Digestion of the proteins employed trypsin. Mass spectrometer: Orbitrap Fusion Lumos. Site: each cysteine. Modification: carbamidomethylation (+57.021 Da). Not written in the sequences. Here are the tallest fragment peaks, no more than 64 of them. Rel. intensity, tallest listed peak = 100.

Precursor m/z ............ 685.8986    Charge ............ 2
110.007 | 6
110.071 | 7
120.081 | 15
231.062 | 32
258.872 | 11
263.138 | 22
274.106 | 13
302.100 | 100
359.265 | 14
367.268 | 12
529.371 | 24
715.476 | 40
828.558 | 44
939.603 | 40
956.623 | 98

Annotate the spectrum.
mz,ion
359.265,y3 +VLK
529.371,y4 +K(+42.01)
715.476,y6 +SV
828.558,y7 +L
956.623,y8 +Q
231.062,b2 +DD
302.100,b3 +A
939.603,y8-NH3
274.106,a3

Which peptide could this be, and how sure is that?
1. DDAIQLSVK(+42.01)VLK, 0.90

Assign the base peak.
The signal at m/z 302.100 is annotated b3: the first 3 residues (DDA), charge 1+.

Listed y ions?
y3, y4, y6, y7 and y8.

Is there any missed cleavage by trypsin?
Zero.

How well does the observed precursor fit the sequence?
By calculation the m/z is 685.8981, which means an error of +0.7 ppm.